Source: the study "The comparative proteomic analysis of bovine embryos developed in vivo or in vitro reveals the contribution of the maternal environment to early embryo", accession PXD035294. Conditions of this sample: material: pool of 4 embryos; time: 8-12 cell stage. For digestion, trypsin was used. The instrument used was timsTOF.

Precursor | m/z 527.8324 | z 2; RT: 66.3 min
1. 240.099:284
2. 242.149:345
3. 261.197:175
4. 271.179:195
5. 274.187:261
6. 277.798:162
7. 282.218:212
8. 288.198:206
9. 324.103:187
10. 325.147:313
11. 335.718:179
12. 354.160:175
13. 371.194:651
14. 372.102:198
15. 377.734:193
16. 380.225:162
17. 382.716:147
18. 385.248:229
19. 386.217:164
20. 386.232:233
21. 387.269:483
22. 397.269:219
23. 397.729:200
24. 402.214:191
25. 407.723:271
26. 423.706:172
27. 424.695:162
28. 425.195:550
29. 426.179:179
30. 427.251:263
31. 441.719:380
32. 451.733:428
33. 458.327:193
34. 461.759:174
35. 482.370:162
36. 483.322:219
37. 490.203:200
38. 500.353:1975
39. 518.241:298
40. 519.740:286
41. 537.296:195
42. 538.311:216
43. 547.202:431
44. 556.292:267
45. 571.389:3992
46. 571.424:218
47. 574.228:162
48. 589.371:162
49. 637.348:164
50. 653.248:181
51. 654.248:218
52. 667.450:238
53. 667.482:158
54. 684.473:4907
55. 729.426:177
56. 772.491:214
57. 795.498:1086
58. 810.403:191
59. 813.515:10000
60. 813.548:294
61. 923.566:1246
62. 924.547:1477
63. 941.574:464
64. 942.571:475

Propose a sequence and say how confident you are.
#1 LQELALVLR (prob. 99%)

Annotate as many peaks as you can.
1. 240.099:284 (?)
2. 242.149:345 (b2)
3. 261.197:175 (?)
4. 271.179:195 (?)
5. 274.187:261 (?)
6. 277.798:162 (?)
7. 282.218:212 (?)
8. 288.198:206 (y2)
9. 324.103:187 (?)
10. 325.147:313 (?)
11. 335.718:179 (?)
12. 354.160:175 (b3-NH3)
13. 371.194:651 (b3)
14. 372.102:198 (?)
15. 377.734:193 (?)
16. 380.225:162 (?)
17. 382.716:147 (?)
18. 385.248:229 (?)
19. 386.217:164 (?)
20. 386.232:233 (?)
21. 387.269:483 (y3)
22. 397.269:219 (?)
23. 397.729:200 (?)
24. 402.214:191 (?)
25. 407.723:271 (?)
26. 423.706:172 (?)
27. 424.695:162 (?)
28. 425.195:550 (?)
29. 426.179:179 (?)
30. 427.251:263 (int ELAL)
31. 441.719:380 (?)
32. 451.733:428 (?)
33. 458.327:193 (?)
34. 461.759:174 (?)
35. 482.370:162 (?)
36. 483.322:219 (y4-NH3)
37. 490.203:200 (?)
38. 500.353:1975 (y4)
39. 518.241:298 (?)
40. 519.740:286 (?)
41. 537.296:195 (b5-H2O)
42. 538.311:216 (?)
43. 547.202:431 (?)
44. 556.292:267 (?)
45. 571.389:3992 (y5)
46. 571.424:218 (?)
47. 574.228:162 (?)
48. 589.371:162 (?)
49. 637.348:164 (?)
50. 653.248:181 (?)
51. 654.248:218 (?)
52. 667.450:238 (y6-NH3)
53. 667.482:158 (?)
54. 684.473:4907 (y6)
55. 729.426:177 (?)
56. 772.491:214 (?)
57. 795.498:1086 (y7-H2O)
58. 810.403:191 (?)
59. 813.515:10000 (y7)
60. 813.548:294 (?)
61. 923.566:1246 (y8-H2O)
62. 924.547:1477 (y8-NH3)
63. 941.574:464 (y8)
64. 942.571:475 (y8 13C)

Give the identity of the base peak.
What appears at m/z 813.515 is y7, namely the last 7 residues (ELALVLR), charge 1+.